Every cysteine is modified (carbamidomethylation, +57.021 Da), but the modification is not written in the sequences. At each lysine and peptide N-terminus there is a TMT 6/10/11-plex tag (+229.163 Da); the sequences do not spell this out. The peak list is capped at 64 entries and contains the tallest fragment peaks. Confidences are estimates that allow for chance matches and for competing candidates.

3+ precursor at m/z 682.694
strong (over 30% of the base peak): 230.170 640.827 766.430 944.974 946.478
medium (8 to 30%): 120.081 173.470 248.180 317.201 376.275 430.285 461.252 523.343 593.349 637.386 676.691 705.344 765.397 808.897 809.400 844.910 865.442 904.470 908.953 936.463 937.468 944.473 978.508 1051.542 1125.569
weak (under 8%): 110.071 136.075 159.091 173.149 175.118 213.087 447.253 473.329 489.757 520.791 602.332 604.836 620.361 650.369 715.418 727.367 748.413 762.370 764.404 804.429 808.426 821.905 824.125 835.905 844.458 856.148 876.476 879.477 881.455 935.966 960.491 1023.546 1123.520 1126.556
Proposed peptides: {"SIYGDRFPDENFK": "99%"}
Modified residues: only the fixed ones | Chemical formula: C88[13C]8H142N20[15N]2O27 | Intensity explained: 53% | Bonds covered: 12 of 12 | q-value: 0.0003 | Protein: Peptidyl-prolyl cis-trans isomerase (CTHT_0027920, G0S7F1) | Protein positions: 108-120 | Species: Chaetomium thermophilum | Measured neutral mass: 2045.060 Da | Order taken from the database: none
Explained peaks: 640.827: b9++ | 766.430: y4 | 230.170: intact tag | 376.275: y1 | 978.508: y6 | 765.397: b5 | 461.252: b6++ | 904.470: b6-NH3 | 120.081: imm. F | 637.386: y3 | 705.344: b10++ | 865.442: y12++ | 593.349: b3 | 809.400: y11++ isotope | 1051.542: b7-NH3 | 676.691: precursor-H2O+++ | 808.897: y11++ | 430.285: b2 | 523.343: y2 | 317.201: b1 | 1125.569: y7 | 881.455: y5 | 489.757: y6++ | 727.367: y10++ | 213.087: internal-PD | 136.075: imm. Y | 960.491: y6-H2O | 620.361: y3-NH3 | 650.369: b4 | 835.905: b12++ | 762.370: b11++ | 748.413: y4-H2O

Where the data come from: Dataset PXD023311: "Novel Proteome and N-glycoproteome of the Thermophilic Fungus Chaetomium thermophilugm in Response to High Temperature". The sample derives from Thermochaetoides thermophila. enzyme=trypsin. Spectra from Q Exactive Plus, fragmentation method HCD.